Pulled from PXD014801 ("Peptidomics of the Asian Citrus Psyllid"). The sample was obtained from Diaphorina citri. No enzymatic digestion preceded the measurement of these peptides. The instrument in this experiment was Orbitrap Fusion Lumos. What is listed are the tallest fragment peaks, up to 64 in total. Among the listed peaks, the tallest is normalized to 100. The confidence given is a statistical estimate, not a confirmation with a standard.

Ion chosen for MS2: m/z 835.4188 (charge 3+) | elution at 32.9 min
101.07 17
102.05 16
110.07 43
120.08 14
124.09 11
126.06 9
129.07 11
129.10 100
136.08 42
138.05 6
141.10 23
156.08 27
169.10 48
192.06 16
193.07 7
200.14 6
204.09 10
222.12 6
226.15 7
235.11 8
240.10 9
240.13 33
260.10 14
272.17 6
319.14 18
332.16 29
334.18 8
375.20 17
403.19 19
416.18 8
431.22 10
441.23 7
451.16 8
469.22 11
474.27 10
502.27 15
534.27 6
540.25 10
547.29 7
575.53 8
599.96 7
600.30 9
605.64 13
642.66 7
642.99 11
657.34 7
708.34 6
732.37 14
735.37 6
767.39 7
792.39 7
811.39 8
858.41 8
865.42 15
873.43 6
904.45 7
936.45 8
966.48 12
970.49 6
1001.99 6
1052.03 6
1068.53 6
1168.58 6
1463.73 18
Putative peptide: APAYVAPAYHPPAYVAPAYSKYH
Est. probability: 99%
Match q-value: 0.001 | Source protein: Uncharacterized protein LOC103515362 (LOC103515362, A0A1S3DBS1) | Precursor neutral mass: 2503.235 Da
Assignments: immonium H 110.07; immonium Y 136.08; a2 141.10; y1 156.08; b2 169.10; b3-18 222.12; int AY 235.11; b3 240.13; y2 319.14; int PAY 332.16; int AYV 334.18; int PAYV 431.22; int PAYH 469.22; a5 474.27; b5 502.27; y4 534.27; int PAYSK 547.29; y13^2 732.37; b14^2 735.37; y7 865.42; y15-18^2 873.43; b9 904.45; y8 936.45; y17^2 966.48; y18^2 1001.99; y21^2 1168.58; y13 1463.73